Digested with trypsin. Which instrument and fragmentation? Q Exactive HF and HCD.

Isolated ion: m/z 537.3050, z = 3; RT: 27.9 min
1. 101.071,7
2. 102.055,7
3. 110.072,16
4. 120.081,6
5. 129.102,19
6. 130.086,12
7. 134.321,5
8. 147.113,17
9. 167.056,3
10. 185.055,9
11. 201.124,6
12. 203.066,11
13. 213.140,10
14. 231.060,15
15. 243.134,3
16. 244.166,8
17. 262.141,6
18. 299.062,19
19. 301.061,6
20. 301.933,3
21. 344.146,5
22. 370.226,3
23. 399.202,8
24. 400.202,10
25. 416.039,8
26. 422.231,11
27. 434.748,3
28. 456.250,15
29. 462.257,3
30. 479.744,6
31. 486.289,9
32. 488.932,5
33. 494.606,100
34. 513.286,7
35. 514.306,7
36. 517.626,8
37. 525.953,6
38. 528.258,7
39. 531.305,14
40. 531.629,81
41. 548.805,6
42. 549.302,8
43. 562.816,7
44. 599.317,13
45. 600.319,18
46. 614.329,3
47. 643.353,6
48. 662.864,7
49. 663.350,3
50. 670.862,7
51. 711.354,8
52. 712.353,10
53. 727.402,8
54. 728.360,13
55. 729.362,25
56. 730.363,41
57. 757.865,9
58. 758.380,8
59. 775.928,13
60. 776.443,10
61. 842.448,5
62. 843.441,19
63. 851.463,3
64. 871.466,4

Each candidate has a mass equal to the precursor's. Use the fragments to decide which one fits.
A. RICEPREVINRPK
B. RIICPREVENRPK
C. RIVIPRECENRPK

Best fit: B
Looking at matched b and y ions, we get 6 for A, 13 for B and 7 for C.

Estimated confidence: near certain, 99%
Assigned peaks: 102.055 (imm. E), 129.102 (y1-H2O), 130.086 (y1-NH3), 147.113 (y1), 244.166 (y2), 370.226 (b6 2+), 434.748 (b7 2+), 486.289 (b4), 514.306 (y4), 531.305 (parent-H2O 3+), 531.629 (parent-NH3 3+), 548.805 (b9 2+), 562.816 (y9 2+), 614.329 (y10 2+), 643.353 (y5), 670.862 (y11 2+), 727.402 (y12 2+), 851.463 (b7-NH3), 871.466 (y7)
Apparently also in the isolation window: DDIESLHDK (2+), giving 231.060 (b2), 262.141 (y2), 344.146 (b3), 399.202 (y3), 599.317 (y5), 728.360 (y6)